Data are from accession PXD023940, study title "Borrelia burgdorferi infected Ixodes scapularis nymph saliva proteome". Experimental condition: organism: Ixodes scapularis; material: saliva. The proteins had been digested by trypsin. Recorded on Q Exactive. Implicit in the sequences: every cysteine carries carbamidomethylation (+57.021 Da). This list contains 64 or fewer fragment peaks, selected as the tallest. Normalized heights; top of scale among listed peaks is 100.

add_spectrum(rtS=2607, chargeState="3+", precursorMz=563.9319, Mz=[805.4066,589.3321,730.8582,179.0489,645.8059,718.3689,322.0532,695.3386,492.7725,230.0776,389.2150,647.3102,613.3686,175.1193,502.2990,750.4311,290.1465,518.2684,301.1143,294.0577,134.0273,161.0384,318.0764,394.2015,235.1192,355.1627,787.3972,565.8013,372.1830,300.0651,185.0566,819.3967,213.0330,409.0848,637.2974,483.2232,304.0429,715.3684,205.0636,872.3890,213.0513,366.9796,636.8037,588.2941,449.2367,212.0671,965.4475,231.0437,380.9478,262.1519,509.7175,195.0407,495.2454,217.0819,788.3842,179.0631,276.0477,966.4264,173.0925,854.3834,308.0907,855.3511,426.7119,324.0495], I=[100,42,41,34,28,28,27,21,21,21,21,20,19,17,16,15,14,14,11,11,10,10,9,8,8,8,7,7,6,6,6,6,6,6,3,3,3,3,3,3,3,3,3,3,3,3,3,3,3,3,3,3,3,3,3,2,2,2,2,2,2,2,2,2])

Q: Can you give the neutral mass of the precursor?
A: Neutral mass = 3 × (m/z − 1.00728) = 1688.774 Da.

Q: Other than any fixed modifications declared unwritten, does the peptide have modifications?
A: No modification to report.

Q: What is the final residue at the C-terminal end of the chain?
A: R = arginine.

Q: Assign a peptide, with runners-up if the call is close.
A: DNAVDRAETAEQQSR (99%)

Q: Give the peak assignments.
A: y1 at 175.1193 | b2-H2O at 212.0671 | b2-NH3 at 213.0513 | b2 at 230.0776 | y2 at 262.1519 | b3 at 301.1143 | y4 at 518.2684 | y10^2+ at 588.2941 | y11-H2O^2+ at 636.8037 | y11-NH3^2+ at 637.2974 | y11^2+ at 645.8059 | y5 at 647.3102 | y12^2+ at 695.3386 | y13^2+ at 730.8582 | y7 at 819.3967

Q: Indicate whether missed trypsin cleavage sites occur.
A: 1, C-terminal to R6.

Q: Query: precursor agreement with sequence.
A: The deviation from the calculated m/z of 563.9311 is +1.5 ppm.